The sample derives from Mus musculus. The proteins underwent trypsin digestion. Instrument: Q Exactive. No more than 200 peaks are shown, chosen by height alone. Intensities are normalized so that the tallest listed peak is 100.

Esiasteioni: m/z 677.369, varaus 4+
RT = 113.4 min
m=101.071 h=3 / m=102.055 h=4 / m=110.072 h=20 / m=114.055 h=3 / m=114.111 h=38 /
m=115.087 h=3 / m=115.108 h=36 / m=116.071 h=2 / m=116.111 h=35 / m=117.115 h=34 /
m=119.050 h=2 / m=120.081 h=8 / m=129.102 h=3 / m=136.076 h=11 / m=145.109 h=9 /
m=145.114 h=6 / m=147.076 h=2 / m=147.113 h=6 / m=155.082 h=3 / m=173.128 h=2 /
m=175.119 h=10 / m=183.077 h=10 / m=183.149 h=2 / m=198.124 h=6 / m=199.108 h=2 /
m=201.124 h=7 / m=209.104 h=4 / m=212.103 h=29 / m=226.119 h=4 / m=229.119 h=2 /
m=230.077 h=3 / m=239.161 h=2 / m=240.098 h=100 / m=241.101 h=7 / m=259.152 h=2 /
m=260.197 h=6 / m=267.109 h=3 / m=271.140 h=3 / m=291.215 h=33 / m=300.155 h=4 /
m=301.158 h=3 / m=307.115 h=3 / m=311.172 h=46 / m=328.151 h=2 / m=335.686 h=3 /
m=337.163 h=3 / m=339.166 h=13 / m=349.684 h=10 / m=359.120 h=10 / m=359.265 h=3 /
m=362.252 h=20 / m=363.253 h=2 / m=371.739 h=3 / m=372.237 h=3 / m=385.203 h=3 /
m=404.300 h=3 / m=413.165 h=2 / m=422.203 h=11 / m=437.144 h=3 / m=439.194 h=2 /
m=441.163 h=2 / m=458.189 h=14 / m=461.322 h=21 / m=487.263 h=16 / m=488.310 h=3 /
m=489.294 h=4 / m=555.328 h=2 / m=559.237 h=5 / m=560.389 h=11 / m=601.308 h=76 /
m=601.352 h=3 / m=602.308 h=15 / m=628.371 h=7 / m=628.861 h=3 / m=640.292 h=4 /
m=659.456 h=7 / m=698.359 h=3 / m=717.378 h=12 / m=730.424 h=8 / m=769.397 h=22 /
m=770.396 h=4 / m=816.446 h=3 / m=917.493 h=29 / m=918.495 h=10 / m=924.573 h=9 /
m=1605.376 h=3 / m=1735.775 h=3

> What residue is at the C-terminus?
That is lysine (K).

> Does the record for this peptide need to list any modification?
Yes, this peptide has an iTRAQ 4-plex tag on the N-terminus and an iTRAQ 4-plex tag on K22.

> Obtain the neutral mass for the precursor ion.
Result 2705.447 Da; calc: (m/z − 1.00728) × 4.

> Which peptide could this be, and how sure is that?
[+144.1021]-NIDNPAIADIYTEHAHQVVVAK[+144.1021]
Chance of being right: 99%
Runners-up: none

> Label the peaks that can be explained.
101.07: Imm-Q, 102.06: Imm-E, 110.07: Imm-H, 114.11: reporter ion, 115.11: reporter ion, 116.11: reporter ion, 117.12: reporter ion, 136.08: Imm-Y, 145.11: cleaved tag, 259.15: b1+, 291.22: y1+, 300.16: int(IAD), 337.16: int(AHQ), 362.25: y2+, 363.25: y2+ iso1, 439.19: int(TEHA), 461.32: y3+, 487.26: b3+, 560.39: y4+, 601.31: b4+, 602.31: b4+ iso1, 659.46: y5+, 698.36: b5+, 769.40: b6+, 770.40: b6+ iso1, 924.57: y7+